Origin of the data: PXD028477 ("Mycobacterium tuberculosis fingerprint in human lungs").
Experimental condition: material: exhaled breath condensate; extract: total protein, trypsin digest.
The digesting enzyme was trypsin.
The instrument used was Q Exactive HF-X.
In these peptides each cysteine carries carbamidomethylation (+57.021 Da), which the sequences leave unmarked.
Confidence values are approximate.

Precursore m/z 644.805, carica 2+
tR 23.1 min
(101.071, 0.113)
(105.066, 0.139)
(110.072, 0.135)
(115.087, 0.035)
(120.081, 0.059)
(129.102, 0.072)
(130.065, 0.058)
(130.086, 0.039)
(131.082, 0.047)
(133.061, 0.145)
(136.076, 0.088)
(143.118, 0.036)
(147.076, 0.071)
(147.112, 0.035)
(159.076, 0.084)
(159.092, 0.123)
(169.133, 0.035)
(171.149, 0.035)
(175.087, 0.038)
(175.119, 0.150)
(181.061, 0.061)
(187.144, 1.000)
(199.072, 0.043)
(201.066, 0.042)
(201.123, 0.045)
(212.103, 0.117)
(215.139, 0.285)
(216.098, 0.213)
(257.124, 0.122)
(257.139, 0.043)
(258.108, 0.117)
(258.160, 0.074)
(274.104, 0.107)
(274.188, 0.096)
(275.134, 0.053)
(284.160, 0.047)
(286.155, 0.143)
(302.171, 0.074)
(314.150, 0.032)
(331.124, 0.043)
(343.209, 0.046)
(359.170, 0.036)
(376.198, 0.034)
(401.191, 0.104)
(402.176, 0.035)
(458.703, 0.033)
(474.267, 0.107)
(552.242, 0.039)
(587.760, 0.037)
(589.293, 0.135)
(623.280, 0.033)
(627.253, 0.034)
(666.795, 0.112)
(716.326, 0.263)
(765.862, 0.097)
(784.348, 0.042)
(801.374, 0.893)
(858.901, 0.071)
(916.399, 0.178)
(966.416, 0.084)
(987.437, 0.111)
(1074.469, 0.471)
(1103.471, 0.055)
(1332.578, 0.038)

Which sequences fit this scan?
TLSADPDDAEVR, confident

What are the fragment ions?
131.082 is int. SA-CO | 159.076 is int. SA | 175.119 is y1 | 187.144 is a2 | 201.123 is int. LS | 215.139 is b2 | 274.104 is int. SAD | 274.188 is y2 | 284.160 is b3-H2O | 302.171 is b3 | 401.191 is y7++ | 458.703 is y8++ | 474.267 is y4 | 589.293 is y5 | 784.348 is y7-NH3 | 801.374 is y7 | 916.399 is y8 | 987.437 is y9 | 1074.469 is y10

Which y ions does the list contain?
y1, y2, y4, y5, y7, y8, y9 and y10.

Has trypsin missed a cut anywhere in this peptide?
Count: 0.

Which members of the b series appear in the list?
b2 and b3.